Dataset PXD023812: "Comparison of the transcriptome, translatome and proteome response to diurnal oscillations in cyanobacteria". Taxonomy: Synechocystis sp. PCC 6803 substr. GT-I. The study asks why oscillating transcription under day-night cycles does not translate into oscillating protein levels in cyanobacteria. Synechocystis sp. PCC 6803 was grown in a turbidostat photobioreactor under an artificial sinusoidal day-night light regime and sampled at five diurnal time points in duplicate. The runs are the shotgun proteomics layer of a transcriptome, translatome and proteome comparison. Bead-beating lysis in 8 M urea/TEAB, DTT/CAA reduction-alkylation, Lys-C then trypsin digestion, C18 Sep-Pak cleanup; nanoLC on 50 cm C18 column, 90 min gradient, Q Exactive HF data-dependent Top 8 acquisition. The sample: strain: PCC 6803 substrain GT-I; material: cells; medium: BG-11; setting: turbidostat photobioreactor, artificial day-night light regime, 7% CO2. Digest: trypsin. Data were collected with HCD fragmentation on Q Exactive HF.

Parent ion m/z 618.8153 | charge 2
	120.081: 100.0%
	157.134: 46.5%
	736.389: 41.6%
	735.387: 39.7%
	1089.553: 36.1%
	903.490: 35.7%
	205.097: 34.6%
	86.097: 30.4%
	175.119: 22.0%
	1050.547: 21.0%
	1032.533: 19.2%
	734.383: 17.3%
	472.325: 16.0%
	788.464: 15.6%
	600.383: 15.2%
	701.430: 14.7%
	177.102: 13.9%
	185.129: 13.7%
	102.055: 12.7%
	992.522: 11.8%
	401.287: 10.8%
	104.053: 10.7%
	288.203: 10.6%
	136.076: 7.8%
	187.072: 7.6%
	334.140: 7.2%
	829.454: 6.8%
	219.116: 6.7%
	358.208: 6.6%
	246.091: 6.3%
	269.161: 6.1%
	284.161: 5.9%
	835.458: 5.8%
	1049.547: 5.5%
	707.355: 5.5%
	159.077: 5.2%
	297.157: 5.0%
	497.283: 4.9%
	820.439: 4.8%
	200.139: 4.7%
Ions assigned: y1 +R (175.119) | y2 +I (288.203) | y3 +L (401.287) | y4 +A (472.325) | y5 +Q (600.383) | y6 +T (701.430) | y7 +S (788.464) | y8 +S(fo) (903.490) | y9 +E (1032.533) | y10 +G (1089.553) | b2 +FG (205.097) | b3 +E (334.140) | a2 (177.102) | internal-AL-CO (157.134) | internal-GE-CO (159.077) | internal-AL (185.129) | internal-GE (187.072) | L/I immonium (86.097) | E immonium (102.055) | F immonium (120.081)
Sequences that fit: {"FGES(fo)STQALIR": "very likely, 90%"}
Mods: formylation on S4
Monoisotopic mass: 1235.6146 Da
Precursor error: +1.2 ppm
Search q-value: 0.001
Protein match: Phycobiliprotein ApcE (apcE, Q55544)
Neutral mass: 1235.616 Da
Residues whose order the peaks leave open: none